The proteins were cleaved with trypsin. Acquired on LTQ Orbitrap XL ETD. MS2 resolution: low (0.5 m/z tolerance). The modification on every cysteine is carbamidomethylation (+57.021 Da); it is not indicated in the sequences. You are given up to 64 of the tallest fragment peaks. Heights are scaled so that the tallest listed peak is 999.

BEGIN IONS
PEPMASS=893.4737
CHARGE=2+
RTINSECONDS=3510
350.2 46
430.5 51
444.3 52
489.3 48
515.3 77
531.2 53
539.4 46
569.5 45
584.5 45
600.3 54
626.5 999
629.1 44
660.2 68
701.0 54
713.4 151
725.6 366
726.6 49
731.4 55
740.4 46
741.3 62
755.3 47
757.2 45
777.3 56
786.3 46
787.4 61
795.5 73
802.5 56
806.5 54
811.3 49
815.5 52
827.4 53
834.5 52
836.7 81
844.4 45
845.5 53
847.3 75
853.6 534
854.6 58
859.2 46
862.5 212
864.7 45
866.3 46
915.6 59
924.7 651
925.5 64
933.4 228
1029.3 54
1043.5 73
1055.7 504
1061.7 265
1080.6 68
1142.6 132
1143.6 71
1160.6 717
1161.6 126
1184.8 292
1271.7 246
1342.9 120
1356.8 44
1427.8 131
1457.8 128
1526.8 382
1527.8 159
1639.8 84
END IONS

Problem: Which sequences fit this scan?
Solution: SQLDASEMAQVPVAVLK
Confidence in the match: 99%
Could also be: none found

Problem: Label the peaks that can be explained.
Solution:
* 430.5 = y4
* 444.3 = b4
* 515.3 = b5
* 626.5 = y6
* 713.4 = b7-H2O
* 725.6 = y7
* 726.6 = y7 13C
* 731.4 = b7
* 834.5 = a8
* 844.4 = b8-H2O
* 845.5 = b8-NH3
* 853.6 = y8
* 854.6 = y8 13C
* 862.5 = b8
* 915.6 = b9-H2O
* 924.7 = y9
* 925.5 = y9 13C
* 933.4 = b9
* 1043.5 = b10-H2O
* 1055.7 = y10
* 1061.7 = b10
* 1142.6 = b11-H2O
* 1160.6 = b11
* 1161.6 = b11 13C
* 1184.8 = y11
* 1271.7 = y12
* 1342.9 = y13
* 1356.8 = b13
* 1427.8 = b14
* 1457.8 = y14
* 1526.8 = b15
* 1527.8 = b15 13C
* 1639.8 = b16

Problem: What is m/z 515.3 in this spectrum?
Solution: The ion at m/z 515.3 is b5, corresponding to the first 5 residues (SQLDA), charge 1+.